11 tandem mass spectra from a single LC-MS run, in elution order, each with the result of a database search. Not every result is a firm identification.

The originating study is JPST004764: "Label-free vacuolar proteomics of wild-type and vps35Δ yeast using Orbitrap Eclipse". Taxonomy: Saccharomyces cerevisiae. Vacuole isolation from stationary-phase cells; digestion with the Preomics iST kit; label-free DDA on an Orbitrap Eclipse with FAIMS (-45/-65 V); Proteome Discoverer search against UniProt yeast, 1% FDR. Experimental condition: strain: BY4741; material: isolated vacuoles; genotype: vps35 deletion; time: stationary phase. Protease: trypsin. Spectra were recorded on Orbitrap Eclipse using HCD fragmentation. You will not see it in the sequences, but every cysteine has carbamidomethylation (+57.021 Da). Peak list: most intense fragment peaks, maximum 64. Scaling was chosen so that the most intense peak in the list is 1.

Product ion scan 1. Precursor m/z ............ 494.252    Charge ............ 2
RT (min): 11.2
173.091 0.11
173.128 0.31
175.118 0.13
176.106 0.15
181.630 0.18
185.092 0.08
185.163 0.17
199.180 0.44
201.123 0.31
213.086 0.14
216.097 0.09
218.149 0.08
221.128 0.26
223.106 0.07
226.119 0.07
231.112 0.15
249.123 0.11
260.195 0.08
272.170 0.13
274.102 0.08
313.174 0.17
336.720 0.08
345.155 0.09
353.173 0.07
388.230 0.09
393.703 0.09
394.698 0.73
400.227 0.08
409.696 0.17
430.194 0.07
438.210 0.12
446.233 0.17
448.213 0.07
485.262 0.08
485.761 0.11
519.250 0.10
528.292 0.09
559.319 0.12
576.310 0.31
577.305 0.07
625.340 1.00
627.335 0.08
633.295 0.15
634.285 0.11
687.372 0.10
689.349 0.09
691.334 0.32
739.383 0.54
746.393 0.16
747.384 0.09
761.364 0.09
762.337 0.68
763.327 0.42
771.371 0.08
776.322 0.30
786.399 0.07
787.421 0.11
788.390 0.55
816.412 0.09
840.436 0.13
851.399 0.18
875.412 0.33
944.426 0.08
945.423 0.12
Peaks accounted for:
* 175.12 = y1 +R
* 272.17 = y2 +P
* 400.23 = y3 +Q
* 528.29 = y4 +Q
* 625.34 = y5 +P
* 313.17 = y5^2+
* 739.38 = y6 +N
* 840.44 = y7 +T
* 249.12 = b2 +FT
* 231.11 = b2-H2O
* 345.16 = b3-H2O
* 221.13 = a2
Shortlist:
* FTNPQQPR, probability 0.99
Formula: C43H66N14O13 | Protein: Glycolytic genes transcriptional activator GCR1 (GCR1, P07261) | Protein's organism: Saccharomyces cerevisiae

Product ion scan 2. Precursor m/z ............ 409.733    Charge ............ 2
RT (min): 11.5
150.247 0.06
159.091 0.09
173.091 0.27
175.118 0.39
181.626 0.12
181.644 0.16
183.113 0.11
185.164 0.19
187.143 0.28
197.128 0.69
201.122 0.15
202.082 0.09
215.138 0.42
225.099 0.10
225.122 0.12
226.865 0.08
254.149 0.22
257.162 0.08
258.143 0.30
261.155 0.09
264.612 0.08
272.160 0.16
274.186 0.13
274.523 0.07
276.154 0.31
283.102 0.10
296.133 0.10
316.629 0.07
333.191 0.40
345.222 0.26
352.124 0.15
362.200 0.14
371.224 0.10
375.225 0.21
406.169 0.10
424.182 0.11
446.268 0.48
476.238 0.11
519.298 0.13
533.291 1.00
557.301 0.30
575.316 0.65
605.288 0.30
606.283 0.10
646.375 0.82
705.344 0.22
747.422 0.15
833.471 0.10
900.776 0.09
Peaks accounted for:
* 276.15 = y2 +EK
* 375.23 = y3 +V
* 533.29 = y5 +SA
* 646.38 = y6 +L
* 747.42 = y7 +T
* 173.09 = b2 +AT
* 258.14 = y2-H2O
* 254.15 = internal LSA-H2O
* 272.16 = internal LSA
Shortlist:
* ATLSAVEK, probability 0.99
Formula: C35H63N9O13 | Protein: Cell morphogenesis protein PAG1 (TAO3, P40468) | Protein's organism: Saccharomyces cerevisiae

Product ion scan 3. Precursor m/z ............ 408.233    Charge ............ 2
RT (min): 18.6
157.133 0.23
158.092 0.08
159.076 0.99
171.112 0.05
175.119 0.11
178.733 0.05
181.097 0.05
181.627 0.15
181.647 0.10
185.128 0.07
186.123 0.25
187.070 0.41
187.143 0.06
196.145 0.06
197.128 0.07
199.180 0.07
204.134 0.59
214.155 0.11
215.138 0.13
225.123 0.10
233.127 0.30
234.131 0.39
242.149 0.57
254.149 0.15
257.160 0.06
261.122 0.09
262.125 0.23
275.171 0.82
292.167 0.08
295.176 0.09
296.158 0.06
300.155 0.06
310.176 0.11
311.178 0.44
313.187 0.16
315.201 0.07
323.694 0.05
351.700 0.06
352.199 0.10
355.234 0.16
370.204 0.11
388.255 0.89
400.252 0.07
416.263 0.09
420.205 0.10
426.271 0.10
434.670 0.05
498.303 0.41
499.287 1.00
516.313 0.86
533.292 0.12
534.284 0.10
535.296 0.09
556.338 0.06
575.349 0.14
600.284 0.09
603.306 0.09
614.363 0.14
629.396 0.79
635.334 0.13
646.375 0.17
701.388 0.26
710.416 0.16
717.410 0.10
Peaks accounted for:
* 204.13 = y2 +GK
* 275.17 = y3 +A
* 388.26 = y4 +L
* 516.31 = y5 +Q
* 629.40 = y6 +I
* 315.20 = y6^2+
* 187.07 = b2 +DA
* 300.16 = b3 +I
* 186.12 = y2-H2O
* 257.16 = y3-H2O
* 499.29 = y5-NH3
* 159.08 = a2
* 157.13 = internal AI-CO
* 185.13 = internal AI
* 214.16 = internal IQ-CO
* 242.15 = internal IQ
* 313.19 = internal AIQ
* 355.23 = internal IQL
* 370.20 = internal QLAG
* 426.27 = internal AIQL
Shortlist:
* DAIQLAGK, probability 0.99
Formula: C35H62N10O12 | Protein: Vacuolar protein sorting-associated protein 16 (VPS16, Q03308) | Protein's organism: Saccharomyces cerevisiae

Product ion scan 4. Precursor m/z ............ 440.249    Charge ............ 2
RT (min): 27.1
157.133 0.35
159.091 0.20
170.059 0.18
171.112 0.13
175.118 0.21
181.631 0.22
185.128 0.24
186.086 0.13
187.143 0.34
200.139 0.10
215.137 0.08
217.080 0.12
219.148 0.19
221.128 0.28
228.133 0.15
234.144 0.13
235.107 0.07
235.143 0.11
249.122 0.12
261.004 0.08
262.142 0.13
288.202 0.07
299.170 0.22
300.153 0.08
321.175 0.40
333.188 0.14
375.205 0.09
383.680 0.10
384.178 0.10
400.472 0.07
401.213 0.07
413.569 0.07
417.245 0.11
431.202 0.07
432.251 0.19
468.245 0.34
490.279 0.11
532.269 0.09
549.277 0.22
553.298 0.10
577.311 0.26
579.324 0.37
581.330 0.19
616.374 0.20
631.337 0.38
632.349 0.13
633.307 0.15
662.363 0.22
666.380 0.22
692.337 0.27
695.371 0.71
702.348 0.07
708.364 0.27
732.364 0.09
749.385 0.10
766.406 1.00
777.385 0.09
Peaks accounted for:
* 234.14 = y2 +SK
* 321.18 = y3 +S
* 468.25 = y4 +F
* 581.33 = y5 +L
* 695.37 = y6 +N
* 766.41 = y7 +A
* 185.13 = b2 +IA
* 299.17 = b3 +N
* 749.39 = y7-NH3
* 157.13 = a2
Shortlist:
* IANLFSSK, probability 0.99
Formula: C40H66N10O12 | Protein: Sphingoid long-chain base transporter RSB1 (RSB1, Q08417) | Protein's organism: Saccharomyces cerevisiae
Apparently also in the isolation window: GLEFVASR (2+, m/z 439.74): b2 171.11, y1 175.12, b3 300.15, y3 333.19, y4 432.25, y5 579.32, y6 708.36

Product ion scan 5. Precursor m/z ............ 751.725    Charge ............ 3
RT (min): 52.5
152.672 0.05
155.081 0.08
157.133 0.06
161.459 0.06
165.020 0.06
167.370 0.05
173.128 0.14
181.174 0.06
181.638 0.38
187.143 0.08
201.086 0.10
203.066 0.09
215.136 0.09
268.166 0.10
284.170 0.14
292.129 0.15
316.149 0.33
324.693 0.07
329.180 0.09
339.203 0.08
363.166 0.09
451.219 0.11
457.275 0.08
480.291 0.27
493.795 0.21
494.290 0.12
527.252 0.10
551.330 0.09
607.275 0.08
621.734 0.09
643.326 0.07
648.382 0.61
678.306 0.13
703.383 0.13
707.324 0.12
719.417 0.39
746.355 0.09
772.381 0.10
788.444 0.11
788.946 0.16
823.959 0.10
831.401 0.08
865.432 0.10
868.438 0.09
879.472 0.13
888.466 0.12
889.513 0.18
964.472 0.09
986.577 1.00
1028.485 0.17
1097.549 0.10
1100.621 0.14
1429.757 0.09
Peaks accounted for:
* 284.17 = y2 +HK
* 480.29 = y4 +PV
* 551.33 = y5 +A
* 648.38 = y6 +P
* 324.69 = y6^2+
* 719.42 = y7 +A
* 889.51 = y9 +GL
* 986.58 = y10 +P
* 493.80 = y10^2+
* 1100.62 = y11 +N
* 788.44 = y16^2+
* 823.96 = y17^2+ +A
* 203.07 = b2 +SD
* 316.15 = b3 +L
* 607.28 = b5 +YQ
* 678.31 = b6 +A
* 879.47 = y18-NH3^2+
* 155.08 = internal PG
* 268.17 = internal PGL
* 292.13 = internal YQ
* 329.18 = internal TLN
* 339.20 = internal PGLA
* 363.17 = internal YQA
* 788.95 = y16^2+ M+1
Shortlist:
* SDLYQAFGGTLNPGLAPAPVHK, probability 0.99
Formula: C103H157N27O30 | Protein: Accumulation of dyads protein 2 (ADY2, P25613) | Protein's organism: Saccharomyces cerevisiae

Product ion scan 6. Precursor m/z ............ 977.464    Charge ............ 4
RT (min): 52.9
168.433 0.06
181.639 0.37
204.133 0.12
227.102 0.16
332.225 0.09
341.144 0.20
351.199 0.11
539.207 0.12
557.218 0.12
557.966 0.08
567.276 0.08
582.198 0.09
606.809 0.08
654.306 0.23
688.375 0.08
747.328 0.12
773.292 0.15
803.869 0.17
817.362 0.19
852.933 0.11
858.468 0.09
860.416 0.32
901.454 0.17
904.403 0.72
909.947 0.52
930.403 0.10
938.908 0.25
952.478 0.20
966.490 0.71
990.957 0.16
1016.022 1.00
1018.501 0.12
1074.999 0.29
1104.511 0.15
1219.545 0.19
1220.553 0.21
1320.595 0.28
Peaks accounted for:
* 204.13 = y2 +GK
* 351.20 = y3 +F
* 567.28 = y5 +TD
* 654.31 = y6 +S
* 817.36 = y7 +Y
* 904.40 = y8 +S
* 1104.51 = y10 +SI
* 1219.55 = y11 +D
* 1320.60 = y12 +T
* 938.91 = y17^2+
* 747.33 = b13^2+
* 803.87 = b14^2+ +I
* 860.42 = b15^2+ +L
* 909.95 = b16^2+ +V
* 966.49 = b17^2+ +L
* 1016.02 = b18^2+ +V
* 930.40 = y17-NH3^2+
* 227.10 = internal PE
* 341.14 = internal PEN
* 557.22 = internal PENSE
* 1220.55 = y11 M+1
Shortlist:
* KTPHQWEYGDHGGILVLVPENSETDSISYSTDFGK, probability 0.90
Formula: C174H256N44O59 | Protein: Vacuolar protein sorting/targeting protein VPS10 (PEP1, P32319) | Protein's organism: Saccharomyces cerevisiae

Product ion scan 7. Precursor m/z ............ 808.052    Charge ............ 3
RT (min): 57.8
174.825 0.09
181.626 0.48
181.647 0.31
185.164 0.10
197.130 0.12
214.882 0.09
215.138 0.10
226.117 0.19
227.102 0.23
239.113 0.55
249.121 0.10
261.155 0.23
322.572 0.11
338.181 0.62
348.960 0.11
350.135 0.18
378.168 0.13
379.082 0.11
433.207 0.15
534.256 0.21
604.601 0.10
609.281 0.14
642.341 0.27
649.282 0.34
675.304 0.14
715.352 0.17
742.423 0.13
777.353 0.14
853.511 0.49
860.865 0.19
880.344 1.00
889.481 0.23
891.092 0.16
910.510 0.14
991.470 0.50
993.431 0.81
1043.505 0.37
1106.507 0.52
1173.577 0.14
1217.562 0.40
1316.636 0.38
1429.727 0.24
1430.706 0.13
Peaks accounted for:
* 261.16 = y2 +NK
* 433.21 = y4 +GD
* 534.26 = y5 +T
* 649.28 = y6 +D
* 880.34 = y8 +AC
* 993.43 = y9 +L
* 1106.51 = y10 +I
* 642.34 = b6
* 991.47 = b9 +SFD
* 1217.56 = b11 +PE
* 609.28 = b11^2+
* 1316.64 = b12 +V
* 1429.73 = b13 +I
* 715.35 = b13^2+
* 227.10 = internal PE
* 350.14 = internal SFD
Shortlist:
* GDKLEVSFDPEVILACDTGDNK, probability 0.90
Formula: C103H164N26O39S | Protein: Protein PBN1 (PBN1, P25580) | Protein's organism: Saccharomyces cerevisiae

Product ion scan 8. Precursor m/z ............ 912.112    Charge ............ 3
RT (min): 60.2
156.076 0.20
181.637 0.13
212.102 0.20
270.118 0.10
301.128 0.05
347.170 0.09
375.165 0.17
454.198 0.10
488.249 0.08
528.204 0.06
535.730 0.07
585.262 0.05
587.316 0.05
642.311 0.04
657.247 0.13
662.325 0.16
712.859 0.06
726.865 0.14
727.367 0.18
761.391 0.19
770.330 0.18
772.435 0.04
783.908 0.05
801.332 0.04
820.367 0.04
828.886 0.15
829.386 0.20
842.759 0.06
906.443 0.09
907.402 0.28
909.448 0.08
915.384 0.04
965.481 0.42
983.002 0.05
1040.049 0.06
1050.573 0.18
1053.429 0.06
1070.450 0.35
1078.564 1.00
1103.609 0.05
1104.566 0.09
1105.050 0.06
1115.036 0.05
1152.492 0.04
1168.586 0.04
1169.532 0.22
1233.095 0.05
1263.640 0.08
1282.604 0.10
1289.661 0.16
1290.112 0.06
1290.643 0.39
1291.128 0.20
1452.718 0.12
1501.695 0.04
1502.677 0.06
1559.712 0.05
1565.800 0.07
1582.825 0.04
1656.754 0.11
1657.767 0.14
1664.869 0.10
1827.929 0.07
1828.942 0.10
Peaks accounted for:
* 156.08 = y1 +H
* 270.12 = y2 +N
* 528.20 = y4 +EE
* 657.25 = y5 +E
* 770.33 = y6 +I
* 454.20 = y7^2+ +H
* 1070.45 = y8 +Y
* 535.73 = y8^2+
* 1169.53 = y9 +V
* 585.26 = y9^2+
* 1282.60 = y10 +L
* 1559.71 = y12 +NY
* 1656.75 = y13 +P
* 828.89 = y13^2+
* 662.33 = b5
* 761.39 = b6 +V
* 965.48 = b8 +FG
* 1078.56 = b9 +L
* 1289.66 = b11 +PN
* 1452.72 = b12 +Y
* 726.87 = b12^2+
* 1565.80 = b13 +L
* 1664.87 = b14 +V
* 1827.93 = b15 +Y
* 983.00 = b16^2+ +H
* 1168.59 = b19^2+ +IEE
* 1233.10 = b20^2+ +E
* 1290.11 = b21^2+ +N
* 1053.43 = y8-NH3
* 1152.49 = y9-NH3
* 820.37 = y13-NH3^2+
* 1050.57 = a9
* 906.44 = precursor-NH3^3+
* 212.10 = internal PN
* 301.13 = internal YH
* 375.17 = internal PNY
* 488.25 = internal LPNY
* 587.32 = internal PNYLV
* 727.37 = b12^2+ M+1
* 829.39 = y13^2+ M+1
* 1657.77 = y13 M+1
* 1828.94 = b15 M+1
Shortlist:
* RLNYDVFGLPNYLVYHIEEENH, probability 0.99
Formula: C126H180N32O37 | Protein: Mannan polymerase complexes subunit MNN9 (MNN9, P39107) | Protein's organism: Saccharomyces cerevisiae

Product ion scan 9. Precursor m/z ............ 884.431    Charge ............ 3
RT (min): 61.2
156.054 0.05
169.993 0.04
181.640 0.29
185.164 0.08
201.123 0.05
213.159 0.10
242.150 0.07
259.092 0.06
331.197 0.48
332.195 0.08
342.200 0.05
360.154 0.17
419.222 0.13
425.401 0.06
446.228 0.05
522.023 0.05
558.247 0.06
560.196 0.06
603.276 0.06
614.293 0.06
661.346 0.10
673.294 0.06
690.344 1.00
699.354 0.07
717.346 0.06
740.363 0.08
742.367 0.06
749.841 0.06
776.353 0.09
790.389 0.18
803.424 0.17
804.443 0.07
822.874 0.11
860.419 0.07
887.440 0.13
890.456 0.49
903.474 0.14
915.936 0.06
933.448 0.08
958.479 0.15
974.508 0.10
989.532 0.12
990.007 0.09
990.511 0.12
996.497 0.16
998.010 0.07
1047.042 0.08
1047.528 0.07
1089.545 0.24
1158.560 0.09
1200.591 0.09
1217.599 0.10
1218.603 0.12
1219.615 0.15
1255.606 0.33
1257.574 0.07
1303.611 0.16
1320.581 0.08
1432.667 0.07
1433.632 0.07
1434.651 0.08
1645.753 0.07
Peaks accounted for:
* 331.20 = y3 +PSK
* 446.23 = y4 +D
* 690.34 = y6 +PF
* 803.42 = y7 +I
* 890.46 = y8 +S
* 989.53 = y9 +V
* 1219.62 = y11 +ET
* 990.01 = y17^2+
* 560.20 = b5
* 933.45 = b8 +LLF
* 1089.55 = b9 +R
* 1303.61 = b11 +DV
* 1432.67 = b12 +E
* 1645.75 = b14-NH3
* 822.87 = b14-H2O^2+
* 915.94 = b16-H2O^2+
* 1200.59 = b21-H2O^2+
* 201.12 = internal TV
* 242.15 = internal QL
* 259.09 = internal EE
* 360.15 = internal PFD
* 990.51 = y17^2+ M+1
Shortlist:
* SDDNQLLFRDVEETVSIPFDPSK, probability 0.99
Formula: C116H179N29O42 | Protein: Endoplasmic reticulum transmembrane helix translocase (SPF1, P39986) | Protein's organism: Saccharomyces cerevisiae
Apparently also in the isolation window: ELAHYLLSLDNQPEAAFASPFYR (3+, m/z 884.77): b5 614.29, y7 887.44, y8 958.48, y10 1158.56, y11 1255.61

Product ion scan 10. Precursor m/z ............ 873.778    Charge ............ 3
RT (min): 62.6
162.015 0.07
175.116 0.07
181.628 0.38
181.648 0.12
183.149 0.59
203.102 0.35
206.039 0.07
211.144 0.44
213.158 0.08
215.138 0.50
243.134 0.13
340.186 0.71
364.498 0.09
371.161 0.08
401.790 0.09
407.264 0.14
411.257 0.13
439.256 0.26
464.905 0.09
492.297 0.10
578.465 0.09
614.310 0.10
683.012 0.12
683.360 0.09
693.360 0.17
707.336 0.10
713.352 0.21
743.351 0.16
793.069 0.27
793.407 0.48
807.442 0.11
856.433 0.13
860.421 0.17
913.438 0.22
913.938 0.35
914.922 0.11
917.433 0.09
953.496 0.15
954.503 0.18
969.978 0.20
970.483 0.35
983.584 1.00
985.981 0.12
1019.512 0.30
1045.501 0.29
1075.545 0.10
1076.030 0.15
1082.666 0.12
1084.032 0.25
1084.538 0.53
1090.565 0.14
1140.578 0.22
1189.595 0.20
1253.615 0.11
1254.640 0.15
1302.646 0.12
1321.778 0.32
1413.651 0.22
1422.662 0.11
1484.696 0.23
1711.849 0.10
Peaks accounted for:
* 407.26 = y3 +FIK
* 693.36 = y6 +NGD
* 953.50 = y8 +FI
* 1090.57 = y9 +H
* 1253.62 = y10 +Y
* 1413.65 = y11 +C
* 707.34 = y11^2+
* 1484.70 = y12 +A
* 913.44 = y15^2+ +NNL
* 969.98 = y16^2+ +L
* 1019.51 = y17^2+ +V
* 1084.03 = y18^2+ +E
* 1140.58 = y19^2+ +L
* 793.07 = y20^3+ +P
* 243.13 = b2 +EI
* 340.19 = b3 +P
* 215.14 = a2
* 439.26 = internal PLEV
* 793.41 = y20^3+ M+1
* 913.94 = y15^2+ M+1
* 954.50 = y8 M+1
* 970.48 = y16^2+ M+1
* 1084.54 = y18^2+ M+1
Shortlist:
* EIPLEVLNNLACYHFINGDFIK, probability 0.99
Formula: C121H183N29O34S | Protein: RNA polymerase-associated protein CTR9 (CTR9, P89105) | Protein's organism: Saccharomyces cerevisiae

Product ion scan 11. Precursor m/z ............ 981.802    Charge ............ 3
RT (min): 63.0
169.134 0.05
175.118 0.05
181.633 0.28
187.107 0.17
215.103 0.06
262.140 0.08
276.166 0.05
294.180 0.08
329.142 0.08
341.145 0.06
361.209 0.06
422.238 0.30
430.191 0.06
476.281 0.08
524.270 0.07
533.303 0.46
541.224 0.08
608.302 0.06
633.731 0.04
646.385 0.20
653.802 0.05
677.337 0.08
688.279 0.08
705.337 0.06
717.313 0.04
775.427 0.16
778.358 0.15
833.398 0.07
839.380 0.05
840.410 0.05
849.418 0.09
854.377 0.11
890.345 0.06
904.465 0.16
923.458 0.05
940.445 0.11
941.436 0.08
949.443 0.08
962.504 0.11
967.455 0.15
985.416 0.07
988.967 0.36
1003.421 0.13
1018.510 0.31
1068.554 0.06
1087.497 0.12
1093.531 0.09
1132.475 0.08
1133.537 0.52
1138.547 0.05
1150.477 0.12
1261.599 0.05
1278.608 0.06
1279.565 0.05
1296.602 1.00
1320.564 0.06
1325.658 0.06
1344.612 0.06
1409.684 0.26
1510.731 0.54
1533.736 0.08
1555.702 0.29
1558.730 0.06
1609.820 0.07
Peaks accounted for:
* 262.14 = y2 +DK
* 361.21 = y3 +V
* 524.27 = y4 +Y
* 839.38 = y6 +WE
* 940.45 = y7 +T
* 1087.50 = y8 +F
* 1344.61 = y10 +EQ
* 1555.70 = y12 +PN
* 778.36 = y12^2+
* 988.97 = y16^2+
* 608.30 = b5
* 854.38 = b7 +MD
* 967.46 = b8 +I
* 949.44 = b8-H2O
Shortlist:
* LM[Oxidation]SLFMDIPPVQPNEQFTWEYVDK, probability 0.70
* LMSLFM[Oxidation]DIPPVQPNEQFTWEYVDK, probability 0.20
The doubt is over which residue is modified.
Protein: Cysteine proteinase 1, mitochondrial (LAP3, Q01532) | Protein's organism: Saccharomyces cerevisiae